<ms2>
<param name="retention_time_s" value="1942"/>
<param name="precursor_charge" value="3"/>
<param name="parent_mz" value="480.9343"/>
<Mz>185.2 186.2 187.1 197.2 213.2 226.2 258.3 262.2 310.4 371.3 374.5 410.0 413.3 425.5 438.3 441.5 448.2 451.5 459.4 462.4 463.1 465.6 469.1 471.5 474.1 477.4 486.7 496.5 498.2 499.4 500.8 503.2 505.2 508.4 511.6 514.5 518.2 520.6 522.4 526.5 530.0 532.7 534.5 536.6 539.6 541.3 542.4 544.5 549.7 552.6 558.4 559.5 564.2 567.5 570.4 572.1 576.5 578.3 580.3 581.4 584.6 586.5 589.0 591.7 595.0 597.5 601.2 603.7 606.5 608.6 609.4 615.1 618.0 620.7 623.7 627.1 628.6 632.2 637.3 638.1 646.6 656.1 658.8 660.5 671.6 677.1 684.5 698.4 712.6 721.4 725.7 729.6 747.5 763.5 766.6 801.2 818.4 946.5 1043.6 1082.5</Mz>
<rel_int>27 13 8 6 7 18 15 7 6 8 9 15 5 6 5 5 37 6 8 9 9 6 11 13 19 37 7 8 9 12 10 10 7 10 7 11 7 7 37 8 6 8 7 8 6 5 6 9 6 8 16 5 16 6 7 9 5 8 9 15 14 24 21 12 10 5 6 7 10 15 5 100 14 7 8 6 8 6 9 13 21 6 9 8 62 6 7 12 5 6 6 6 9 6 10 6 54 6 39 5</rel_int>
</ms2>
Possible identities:
#1 VLGKPKPEEMNAK (confident)
Mods: none
Formula: C63H109N17O19S
Precursor error: +0.3 ppm
Bonds covered: 8 of 12
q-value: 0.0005
Protein: Calglandulin (MYL4, A0A6J0U2I0)
Position in protein: 93-105
Observed mass: 1439.781 Da
Residues whose order the peaks leave open: M10-K13
Marked peaks:
* 185.2 = a(2)
* 213.2 = b(2)
* 410.0 = y(7)++
* 448.2 = y(12)+++
* 463.1 = y(4)
* 474.1 = y(8)++
* 477.4 = b(5)-H2O
* 522.4 = y(9)++
* 586.5 = y(10)++
* 615.1 = y(11)++
* 671.6 = y(12)++
* 721.4 = y(6)
* 818.4 = y(7)
* 946.5 = y(8)
* 1043.6 = y(9)

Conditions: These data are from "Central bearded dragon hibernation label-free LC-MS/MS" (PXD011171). The material is from Pogona vitticeps. The study profiles transcriptome and proteome changes across the hibernation season in a reptile, the central bearded dragon. Brain, heart and skeletal muscle were taken from three male animals per time point; proteomics compared late hibernation with 2 months post-arousal using label-free quantification. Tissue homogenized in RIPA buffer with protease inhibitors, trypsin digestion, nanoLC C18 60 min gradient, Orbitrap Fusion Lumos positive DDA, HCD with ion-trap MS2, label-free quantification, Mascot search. Proteins were subjected to digestion with trypsin. The spectra were recorded on Orbitrap Fusion Lumos. MS2 resolution: low (0.5 m/z tolerance).